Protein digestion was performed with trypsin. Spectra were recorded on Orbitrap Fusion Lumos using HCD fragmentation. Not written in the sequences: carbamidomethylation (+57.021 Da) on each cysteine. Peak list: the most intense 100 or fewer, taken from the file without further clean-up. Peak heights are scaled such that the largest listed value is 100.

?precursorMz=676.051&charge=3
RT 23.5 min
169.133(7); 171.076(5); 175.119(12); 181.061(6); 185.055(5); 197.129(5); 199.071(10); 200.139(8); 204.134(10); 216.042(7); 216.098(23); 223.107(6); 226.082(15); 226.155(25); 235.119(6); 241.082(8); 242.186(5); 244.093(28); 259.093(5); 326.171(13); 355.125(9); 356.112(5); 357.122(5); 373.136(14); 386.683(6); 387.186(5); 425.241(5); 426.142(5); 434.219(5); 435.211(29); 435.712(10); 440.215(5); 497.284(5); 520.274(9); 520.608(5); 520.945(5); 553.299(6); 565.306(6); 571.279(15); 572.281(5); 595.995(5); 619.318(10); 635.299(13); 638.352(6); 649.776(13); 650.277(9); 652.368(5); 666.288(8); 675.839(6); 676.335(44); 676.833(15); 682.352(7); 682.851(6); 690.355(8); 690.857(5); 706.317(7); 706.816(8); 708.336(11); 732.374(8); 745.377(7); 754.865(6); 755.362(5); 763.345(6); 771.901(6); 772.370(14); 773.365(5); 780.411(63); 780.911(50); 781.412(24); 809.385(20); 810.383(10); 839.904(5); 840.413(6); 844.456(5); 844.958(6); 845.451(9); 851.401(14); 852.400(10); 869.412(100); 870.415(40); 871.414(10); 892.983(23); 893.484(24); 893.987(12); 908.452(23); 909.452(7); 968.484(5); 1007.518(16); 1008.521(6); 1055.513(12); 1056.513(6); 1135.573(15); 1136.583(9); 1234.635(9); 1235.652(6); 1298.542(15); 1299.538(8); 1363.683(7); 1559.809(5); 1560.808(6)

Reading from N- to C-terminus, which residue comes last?
It is arginine (R).

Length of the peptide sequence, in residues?
Residues: 17.

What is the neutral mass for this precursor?
Taking the proton mass 1.00728 off the m/z and then multiplying by 3 gives 2025.131 Da.

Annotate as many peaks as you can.
175.119  y1+ +R
434.219  y3+ +MQ
571.279  y4+ +H
708.336  y5+ +H
809.385  y6+ +T
908.452  y7+ +V
1007.518  y8+ +V
1135.573  y9+ +Q
1234.635  y10+ +V
1363.683  y11+ +E
682.352  y11++
1559.809  y13+ +PV
780.411  y13++
844.456  y14++ +K
892.983  y15++ +P
638.352  y16+++ +K
242.186  b2+ +IK
771.901  y13-NH3++
326.171  internal-PVE
425.241  internal-PVEV
553.299  internal-PVEVQ
652.368  internal-PVEVQV
572.281  y4+ iso1
682.851  y11++ iso1
780.911  y13++ iso1
781.412  y13++ iso2
810.383  y6+ iso1
844.958  y14++ iso1
893.484  y15++ iso1
893.987  y15++ iso2
909.452  y7+ iso1
1008.521  y8+ iso1
1136.583  y9+ iso1
1560.808  y13+ iso1

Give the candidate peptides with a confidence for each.
1. IKPKPVEVQVVTHHMQR (high)